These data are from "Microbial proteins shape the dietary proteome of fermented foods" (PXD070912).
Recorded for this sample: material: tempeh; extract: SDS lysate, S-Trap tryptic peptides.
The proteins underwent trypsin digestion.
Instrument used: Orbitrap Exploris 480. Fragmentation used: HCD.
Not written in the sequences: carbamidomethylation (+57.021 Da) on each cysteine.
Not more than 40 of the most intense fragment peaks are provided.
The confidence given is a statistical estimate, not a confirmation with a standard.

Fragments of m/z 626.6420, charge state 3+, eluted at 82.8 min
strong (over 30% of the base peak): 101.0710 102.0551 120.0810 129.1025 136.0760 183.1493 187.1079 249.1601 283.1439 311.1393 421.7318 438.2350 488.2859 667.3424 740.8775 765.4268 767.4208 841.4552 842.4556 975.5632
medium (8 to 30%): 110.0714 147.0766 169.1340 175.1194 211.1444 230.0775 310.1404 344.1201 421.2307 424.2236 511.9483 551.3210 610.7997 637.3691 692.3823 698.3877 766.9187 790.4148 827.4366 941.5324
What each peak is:
| m/z | ion |
|---|---|
| 147.0766 | y1 +Q |
| 310.1404 | y2 +Y |
| 438.2350 | y3 +K |
| 551.3210 | y4 +L |
| 698.3877 | y5 +F |
| 827.4366 | y6 +E |
| 311.1393 | b2 +FY |
| 424.2236 | b3 +L |
| 283.1439 | a2 |
| 101.0710 | Q immonium |
| 102.0551 | E immonium |
| 120.0810 | F immonium |
| 136.0760 | Y immonium |
Top candidate: FYLAGNQEQEFLKYQ
How sure: confident, 99%
Modifications: none | Chemical formula: C88H124N20O26 | Monoisotopic mass: 1876.8996 Da | Precursor error: +2.5 ppm | Matched intensity: 31% | Bonds covered: 8 of 14 | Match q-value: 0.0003 | Observed mass: 1876.904 Da